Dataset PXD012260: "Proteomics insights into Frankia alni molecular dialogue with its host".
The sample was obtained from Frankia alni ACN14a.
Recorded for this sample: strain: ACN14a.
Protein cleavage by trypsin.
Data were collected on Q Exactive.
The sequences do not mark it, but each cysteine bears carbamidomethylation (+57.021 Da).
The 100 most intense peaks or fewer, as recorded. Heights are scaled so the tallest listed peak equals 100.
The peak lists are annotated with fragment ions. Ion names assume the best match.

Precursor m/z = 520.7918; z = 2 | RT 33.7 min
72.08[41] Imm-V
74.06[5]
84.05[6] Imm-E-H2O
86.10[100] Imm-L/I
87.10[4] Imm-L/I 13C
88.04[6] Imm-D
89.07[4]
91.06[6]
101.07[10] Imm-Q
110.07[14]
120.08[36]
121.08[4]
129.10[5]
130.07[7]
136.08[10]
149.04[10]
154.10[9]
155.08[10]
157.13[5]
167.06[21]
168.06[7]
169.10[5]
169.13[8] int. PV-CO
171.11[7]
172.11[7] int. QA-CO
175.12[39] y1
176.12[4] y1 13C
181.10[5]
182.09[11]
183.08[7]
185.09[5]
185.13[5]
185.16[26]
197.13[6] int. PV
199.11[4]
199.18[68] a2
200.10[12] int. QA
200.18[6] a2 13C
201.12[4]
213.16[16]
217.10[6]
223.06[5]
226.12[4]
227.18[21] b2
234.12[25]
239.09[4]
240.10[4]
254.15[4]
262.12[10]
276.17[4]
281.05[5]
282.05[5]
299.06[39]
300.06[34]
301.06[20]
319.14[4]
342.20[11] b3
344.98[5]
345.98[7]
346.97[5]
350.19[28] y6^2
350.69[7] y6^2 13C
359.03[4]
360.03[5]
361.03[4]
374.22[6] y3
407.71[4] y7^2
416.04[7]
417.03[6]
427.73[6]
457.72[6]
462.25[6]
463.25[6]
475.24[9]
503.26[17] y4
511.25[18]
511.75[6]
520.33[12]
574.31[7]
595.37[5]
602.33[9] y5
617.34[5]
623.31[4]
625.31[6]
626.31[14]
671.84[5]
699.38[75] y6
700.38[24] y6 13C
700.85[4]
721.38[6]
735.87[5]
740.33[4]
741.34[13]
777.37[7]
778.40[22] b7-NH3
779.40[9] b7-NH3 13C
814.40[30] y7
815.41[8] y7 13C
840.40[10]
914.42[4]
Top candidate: LLDPVEQAR (99%)
Molecular formula: C45H77N13O15; Monoisotopic mass: 1039.5662 Da; Intensity explained: 48%; Cleavages seen: 6 of 8; Protein's organism: Frankia alni; Measured neutral mass: 1039.569 Da; Order taken from the database: Q7-A8
Further peaks fit a co-eluting peptide: NFGFVYHR (2+), giving 262.12 b2 | 319.14 b3 | 475.24 y3 | 574.31 y4 | 721.38 y5